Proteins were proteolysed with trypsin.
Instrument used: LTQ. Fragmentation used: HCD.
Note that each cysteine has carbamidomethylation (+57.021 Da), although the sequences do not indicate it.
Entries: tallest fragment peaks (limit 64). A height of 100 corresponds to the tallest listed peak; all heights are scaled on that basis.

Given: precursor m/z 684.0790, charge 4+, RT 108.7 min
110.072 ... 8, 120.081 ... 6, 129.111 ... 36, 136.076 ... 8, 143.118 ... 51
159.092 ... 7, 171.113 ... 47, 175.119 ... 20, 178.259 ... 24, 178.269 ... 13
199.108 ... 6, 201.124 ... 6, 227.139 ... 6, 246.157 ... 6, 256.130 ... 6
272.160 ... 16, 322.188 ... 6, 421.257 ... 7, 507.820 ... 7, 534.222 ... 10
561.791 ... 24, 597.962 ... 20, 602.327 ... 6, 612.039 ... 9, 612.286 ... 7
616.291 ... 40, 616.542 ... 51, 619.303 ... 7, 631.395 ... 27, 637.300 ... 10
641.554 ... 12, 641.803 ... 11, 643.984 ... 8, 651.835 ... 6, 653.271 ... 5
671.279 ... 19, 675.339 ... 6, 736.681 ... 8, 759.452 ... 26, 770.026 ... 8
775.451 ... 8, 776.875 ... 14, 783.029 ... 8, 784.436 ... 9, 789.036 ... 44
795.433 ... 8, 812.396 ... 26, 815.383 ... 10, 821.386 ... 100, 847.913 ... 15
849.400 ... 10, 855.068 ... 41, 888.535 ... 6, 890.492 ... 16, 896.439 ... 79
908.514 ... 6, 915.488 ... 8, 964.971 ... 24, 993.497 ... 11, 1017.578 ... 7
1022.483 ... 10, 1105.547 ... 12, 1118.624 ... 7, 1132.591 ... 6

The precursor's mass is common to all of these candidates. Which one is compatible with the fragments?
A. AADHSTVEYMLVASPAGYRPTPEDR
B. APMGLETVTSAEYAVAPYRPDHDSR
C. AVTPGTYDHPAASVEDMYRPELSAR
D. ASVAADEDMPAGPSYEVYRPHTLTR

Best fit: C

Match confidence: 99%
Labelled peaks: 110.072 (Imm-H), 136.076 (Imm-Y), 143.118 (a2), 171.113 (b2), 175.119 (y1), 199.108 (int(TP)), 201.124 (int(VT)), 246.157 (y2), 256.130 (int(TPG)), 272.160 (b3), 534.222 (int(PGTYD)), 561.791 (y9^2), 597.962 (y16^3), 616.291 (y22^4), 616.542 (y22^4 iso1), 619.303 (y10^2), 641.554 (y23^4), 641.803 (y23^4 iso1), 671.279 (int(PGTYDH)), 770.026 (y20^3), 776.875 (y13^2), 789.036 (y21^3), 812.396 (y14^2), 821.386 (y22^3), 847.913 (y15^2), 855.068 (y23^3), 896.439 (y16^2), 964.971 (y17^2), 1022.483 (y18^2), 1105.547 (y9-NH3)